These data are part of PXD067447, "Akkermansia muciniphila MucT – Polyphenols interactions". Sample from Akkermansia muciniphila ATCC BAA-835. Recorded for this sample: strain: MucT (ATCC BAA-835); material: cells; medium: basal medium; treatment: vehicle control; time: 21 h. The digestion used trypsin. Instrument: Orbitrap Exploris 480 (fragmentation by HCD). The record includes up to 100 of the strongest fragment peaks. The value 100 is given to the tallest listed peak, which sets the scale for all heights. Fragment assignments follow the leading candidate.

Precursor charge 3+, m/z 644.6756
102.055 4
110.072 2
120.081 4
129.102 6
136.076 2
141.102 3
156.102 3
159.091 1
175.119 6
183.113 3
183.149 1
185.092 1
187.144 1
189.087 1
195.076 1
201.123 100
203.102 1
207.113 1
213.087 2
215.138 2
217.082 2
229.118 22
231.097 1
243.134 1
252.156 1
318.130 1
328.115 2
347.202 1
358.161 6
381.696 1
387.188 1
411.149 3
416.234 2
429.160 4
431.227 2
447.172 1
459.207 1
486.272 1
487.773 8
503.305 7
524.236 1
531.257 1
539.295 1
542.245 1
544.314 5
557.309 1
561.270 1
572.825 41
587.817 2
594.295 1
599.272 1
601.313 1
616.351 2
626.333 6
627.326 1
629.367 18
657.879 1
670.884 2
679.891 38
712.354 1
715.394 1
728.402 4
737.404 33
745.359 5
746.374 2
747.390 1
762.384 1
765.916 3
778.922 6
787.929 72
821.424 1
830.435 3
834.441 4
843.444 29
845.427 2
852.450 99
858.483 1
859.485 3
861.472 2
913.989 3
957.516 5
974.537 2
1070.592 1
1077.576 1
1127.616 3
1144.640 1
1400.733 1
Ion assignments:
m/z 102.06: imm. E
m/z 175.12: y1+
m/z 187.14: internal TL-CO
m/z 189.09: internal TD-CO
m/z 201.12: a2+
m/z 203.10: internal ET-CO
m/z 213.09: internal ET-H2O
m/z 215.14: internal TL
m/z 217.08: internal TD
m/z 229.12: b2+
m/z 231.10: internal ET
m/z 243.13: internal IE
m/z 252.16: y4++
m/z 318.13: internal TDT
m/z 347.20: y3+
m/z 358.16: b3+
m/z 381.70: y7++
m/z 387.19: internal DTLG
m/z 431.23: y8++
m/z 447.17: internal ETDT
m/z 459.21: b4+
m/z 487.77: y9++
m/z 503.31: y4+
m/z 544.31: y10++
m/z 572.83: y11++
m/z 629.37: y12++
m/z 670.88: y13-H2O++
m/z 679.89: y13++
m/z 728.40: y14-H2O++
m/z 737.40: y14++
m/z 745.36: y7-NH3+
m/z 762.38: y7+
m/z 778.92: y15-H2O++
m/z 787.93: y15++
m/z 843.44: y8-H2O+
m/z 852.45: y16++
m/z 957.52: y9-NH3+
m/z 974.54: y9+
m/z 1070.59: y10-NH3+
m/z 1127.62: y11-NH3+
m/z 1144.64: y11+
Sequences that fit:
1) DIETDTLGILVSGDRTAR | almost certain
PTMs: none
Formula: C80H138N24O31
Matched intensity: 85%
Cleavages seen: 13 of 17
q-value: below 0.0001
Source protein: Phenylalanine--tRNA ligase beta subunit (pheT, B2UP38)
Residues: 629-646
Neutral mass: 1931.005 Da
Order not shown by the fragments: D1-I2, S12-D14, T16-A17